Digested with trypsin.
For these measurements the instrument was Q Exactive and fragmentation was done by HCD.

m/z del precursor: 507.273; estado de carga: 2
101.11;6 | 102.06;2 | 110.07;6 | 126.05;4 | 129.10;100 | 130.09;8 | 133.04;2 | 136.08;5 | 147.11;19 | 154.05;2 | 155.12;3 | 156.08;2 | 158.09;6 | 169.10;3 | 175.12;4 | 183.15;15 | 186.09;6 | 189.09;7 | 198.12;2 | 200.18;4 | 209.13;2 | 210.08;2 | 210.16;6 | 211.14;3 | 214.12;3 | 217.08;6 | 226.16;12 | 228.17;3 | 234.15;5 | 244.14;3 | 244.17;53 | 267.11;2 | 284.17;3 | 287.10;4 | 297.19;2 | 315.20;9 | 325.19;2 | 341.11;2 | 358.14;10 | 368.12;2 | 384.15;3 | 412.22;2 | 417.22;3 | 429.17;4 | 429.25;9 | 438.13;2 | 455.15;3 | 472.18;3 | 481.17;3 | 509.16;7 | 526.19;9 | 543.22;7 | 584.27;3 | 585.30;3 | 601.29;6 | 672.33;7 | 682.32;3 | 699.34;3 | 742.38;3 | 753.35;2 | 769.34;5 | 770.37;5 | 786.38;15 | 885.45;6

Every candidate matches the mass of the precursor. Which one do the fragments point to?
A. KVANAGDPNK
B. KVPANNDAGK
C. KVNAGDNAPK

It's C: KVNAGDNAPK.

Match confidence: 99%
Identified fragments: a1 (101.11), y1-H2O (129.10), y1-NH3 (130.09), y1 (147.11), internal NA-CO (158.09), internal AP (169.10), internal NA (186.09), a2 (200.18), b2-H2O (210.16), b2-NH3 (211.14), internal VN (214.12), y2-H2O (226.16), b2 (228.17), y2 (244.17), internal GDN (287.10), y3-H2O (297.19), y3 (315.20), b3-NH3 (325.19), internal NAGD (358.14), y4-NH3 (412.22), y4 (429.25), y6-NH3 (584.27), b6 (585.30), y6 (601.29), y7 (672.33), b7-NH3 (682.32), b7 (699.34), b8-NH3 (753.35), y8-NH3 (769.34), y8 (786.38), y9 (885.45)